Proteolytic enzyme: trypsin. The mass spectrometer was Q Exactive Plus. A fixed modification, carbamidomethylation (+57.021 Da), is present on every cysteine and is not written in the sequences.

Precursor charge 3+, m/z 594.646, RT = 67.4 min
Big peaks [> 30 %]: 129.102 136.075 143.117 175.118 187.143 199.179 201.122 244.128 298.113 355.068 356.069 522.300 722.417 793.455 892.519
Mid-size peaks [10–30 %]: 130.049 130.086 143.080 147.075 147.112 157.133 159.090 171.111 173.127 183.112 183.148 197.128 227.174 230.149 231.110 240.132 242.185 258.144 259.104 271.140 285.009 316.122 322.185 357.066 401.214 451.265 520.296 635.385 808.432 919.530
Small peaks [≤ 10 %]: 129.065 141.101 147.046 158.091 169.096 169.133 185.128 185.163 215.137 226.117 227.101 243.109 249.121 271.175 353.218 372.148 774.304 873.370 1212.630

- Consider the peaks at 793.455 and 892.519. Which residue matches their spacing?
  gap=99.064; residue=valine (V); residue mass=99.068

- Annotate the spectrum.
  175.12 y1 +R, 451.27 y3 +YL, 522.30 y4 +A, 635.39 y5 +L, 722.42 y6 +S, 793.46 y7 +A, 892.52 y8 +V, 243.11 b3 +GGQ, 372.15 b4 +E, 158.09 y1-NH3, 271.18 y2-NH3, 774.30 b8-NH3, 873.37 b9-NH3, 240.13 internal-VAS-H2O, 258.14 internal-VAS, 271.14 internal-NGV, 136.08 Imm-Y

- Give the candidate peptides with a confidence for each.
  GGQEFTNGVVASLAYLR - confident, 99%